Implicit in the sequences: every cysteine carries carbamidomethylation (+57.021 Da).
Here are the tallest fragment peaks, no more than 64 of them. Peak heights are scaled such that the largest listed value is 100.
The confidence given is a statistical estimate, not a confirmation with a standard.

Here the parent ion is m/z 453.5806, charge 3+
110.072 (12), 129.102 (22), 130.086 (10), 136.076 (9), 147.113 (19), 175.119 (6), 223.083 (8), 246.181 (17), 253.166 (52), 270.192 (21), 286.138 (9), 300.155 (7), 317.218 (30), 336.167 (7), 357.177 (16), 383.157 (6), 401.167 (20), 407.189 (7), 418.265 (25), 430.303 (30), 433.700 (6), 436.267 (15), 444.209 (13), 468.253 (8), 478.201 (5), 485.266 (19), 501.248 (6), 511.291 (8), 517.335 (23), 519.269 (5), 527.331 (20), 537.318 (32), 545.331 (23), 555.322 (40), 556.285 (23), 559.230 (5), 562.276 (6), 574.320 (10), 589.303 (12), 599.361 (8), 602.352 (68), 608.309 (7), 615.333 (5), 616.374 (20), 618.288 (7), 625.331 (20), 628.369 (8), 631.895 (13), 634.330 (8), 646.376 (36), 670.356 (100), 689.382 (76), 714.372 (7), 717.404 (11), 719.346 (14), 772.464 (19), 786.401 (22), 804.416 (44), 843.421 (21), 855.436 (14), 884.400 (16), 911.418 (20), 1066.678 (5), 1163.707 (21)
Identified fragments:
129.102 → y1-H2O
130.086 → y1-NH3
147.113 → y1
175.119 → b3-H2O++
246.181 → y2
253.166 → b2-NH3
270.192 → b2
286.138 → internal PST
300.155 → internal DLA
317.218 → y3
357.177 → internal GDLA
401.167 → internal PSTD
430.303 → y4
436.267 → b4-H2O
527.331 → a5
537.318 → b5-H2O
545.331 → y5
555.322 → b5
602.352 → y6
670.356 → b6
689.382 → y7
786.401 → y8-H2O
804.416 → y8
911.418 → b9-H2O
Plausible peptides:
  LRPSTDSGDLAVK: 99%
Mods: none
Molecular formula: C57H99N17O21
Theoretical neutral mass: 1357.7201 Da
Precursor mass error: -0.1 ppm
Matched intensity: 60%
Bonds covered: 9 of 12
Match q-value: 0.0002
Species: Chlamydomonas reinhardtii
Measured neutral mass: 1357.720 Da
Order not shown by the fragments: L1-R2, P3-T5

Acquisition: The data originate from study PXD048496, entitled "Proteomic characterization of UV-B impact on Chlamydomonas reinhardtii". This sample is of Chlamydomonas reinhardtii origin. Cells disrupted with glass beads; membrane-enriched pellet solubilized in SDS/Laemmli, stacked in NuPAGE gel, in-gel trypsin digestion; nanoLC-MS/MS on a C18 column with 120-min gradient, Q Exactive HF, label-free. The proteins underwent trypsin digestion. Instrument = Q Exactive HF.